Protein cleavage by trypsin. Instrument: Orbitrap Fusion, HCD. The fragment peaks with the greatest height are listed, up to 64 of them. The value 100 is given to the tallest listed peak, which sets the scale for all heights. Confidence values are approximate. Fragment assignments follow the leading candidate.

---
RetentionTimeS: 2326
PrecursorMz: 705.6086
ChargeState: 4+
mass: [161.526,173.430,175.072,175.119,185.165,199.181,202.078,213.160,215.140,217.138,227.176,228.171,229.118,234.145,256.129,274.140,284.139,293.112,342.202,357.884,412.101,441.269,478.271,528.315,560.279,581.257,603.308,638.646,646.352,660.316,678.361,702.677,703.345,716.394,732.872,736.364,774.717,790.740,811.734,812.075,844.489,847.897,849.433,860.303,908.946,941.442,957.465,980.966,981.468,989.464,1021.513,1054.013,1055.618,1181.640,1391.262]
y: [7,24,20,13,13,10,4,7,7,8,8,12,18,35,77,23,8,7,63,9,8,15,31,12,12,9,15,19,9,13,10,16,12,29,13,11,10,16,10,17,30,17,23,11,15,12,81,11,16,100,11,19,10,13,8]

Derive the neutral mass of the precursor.
Subtract 1.00728 from the m/z and multiply the result by 4: 2818.405 Da.

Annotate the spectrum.
175.07 -> b2, 175.12 -> y1, 256.13 -> b3-H2O, 274.14 -> b3, 342.20 -> internal-LLD, 441.27 -> internal-VLLD, 603.31 -> y5, 702.68 -> y17+++, 716.39 -> y6, 732.87 -> y12++, 811.73 -> y20+++, 812.08 -> y20+++ iso1, 844.49 -> y7, 847.90 -> y14++, 957.47 -> y16-CH4SO++, 989.46 -> y16++, 1055.62 -> y9-CH4SO

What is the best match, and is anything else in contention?
SSVLLDVKPWDDETDM(ox)KKLEEAVR
P(correct): 0.99
Lower-ranked matches: none